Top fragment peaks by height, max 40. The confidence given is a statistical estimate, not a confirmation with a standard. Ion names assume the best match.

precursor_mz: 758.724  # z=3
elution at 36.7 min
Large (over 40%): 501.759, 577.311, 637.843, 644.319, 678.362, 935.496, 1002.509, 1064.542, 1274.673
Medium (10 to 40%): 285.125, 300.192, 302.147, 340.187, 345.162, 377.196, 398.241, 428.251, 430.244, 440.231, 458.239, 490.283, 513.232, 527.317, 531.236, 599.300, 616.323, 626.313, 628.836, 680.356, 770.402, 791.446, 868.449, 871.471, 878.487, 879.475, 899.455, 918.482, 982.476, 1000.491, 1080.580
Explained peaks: 377.196 is y3 +MAR, 490.283 is y4 +L, 577.311 is y5 +S, 678.362 is y6 +T, 791.446 is y7 +L, 878.487 is y8 +S, 935.496 is y9 +G, 1064.542 is y10 +E, 1274.673 is y12 +PL, 637.843 is y12 2+, 300.192 is b3 +SIV, 428.251 is b4 +Q, 527.317 is b5 +V, 770.402 is b8 +DGA, 899.455 is b9 +E, 1000.491 is b10 +T, 918.482 is y9-NH3, 628.836 is y12-H2O 2+, 982.476 is b10-H2O, 340.187 is int. PLE
Suggested sequence: SIVQVDGAETPLEGSLTSLMAR
Confidence: 99%
Modified residues: none
Bond coverage: 14 of 21
Order not fixed by the main ion series: S1-V3, D6-A8, P11-L12, M20-R22

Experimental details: Sample organism: Myxococcus xanthus DK 1622. Sample conditions: strain: DK1622 background; material: cells. The protease used was trypsin. Mass spectrometer: Orbitrap Exploris 480. Fragmentation method: HCD.